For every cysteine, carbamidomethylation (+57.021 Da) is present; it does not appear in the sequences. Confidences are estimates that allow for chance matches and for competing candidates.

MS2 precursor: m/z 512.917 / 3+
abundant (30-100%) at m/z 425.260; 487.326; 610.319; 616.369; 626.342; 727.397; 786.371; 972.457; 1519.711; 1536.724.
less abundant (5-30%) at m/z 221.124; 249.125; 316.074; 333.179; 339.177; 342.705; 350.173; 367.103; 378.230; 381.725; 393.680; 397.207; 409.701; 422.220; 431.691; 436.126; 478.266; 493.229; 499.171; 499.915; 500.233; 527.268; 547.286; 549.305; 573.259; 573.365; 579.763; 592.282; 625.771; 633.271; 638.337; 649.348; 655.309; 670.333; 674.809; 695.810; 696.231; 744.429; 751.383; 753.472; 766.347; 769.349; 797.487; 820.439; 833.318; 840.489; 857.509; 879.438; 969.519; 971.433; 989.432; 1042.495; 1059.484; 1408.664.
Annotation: int. TFT 350.173; y6²⁺ 393.680; y3 425.260; b4 478.266; int. CNSH 499.171; b5 549.305; y5 626.342; y11-H2O²⁺ 695.810; b6 751.383; y6-NH3 769.349; y6 786.371; y7-NH3 971.433; y8 1059.484; y11 1408.664
Leading candidate: KTFTAW(+15.99)CNSHLR
Probability correct: 0.60

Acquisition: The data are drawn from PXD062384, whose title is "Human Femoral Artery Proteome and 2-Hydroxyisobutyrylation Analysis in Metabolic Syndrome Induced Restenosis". The sample was obtained from Homo sapiens. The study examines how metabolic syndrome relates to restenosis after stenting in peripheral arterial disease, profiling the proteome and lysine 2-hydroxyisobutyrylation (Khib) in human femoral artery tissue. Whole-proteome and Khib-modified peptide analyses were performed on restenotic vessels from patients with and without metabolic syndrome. The digesting enzyme was trypsin. Instrument of acquisition: timsTOF Pro. Peaks come from MaxQuant's processed lists, in which most multiply charged fragments are given as 1+.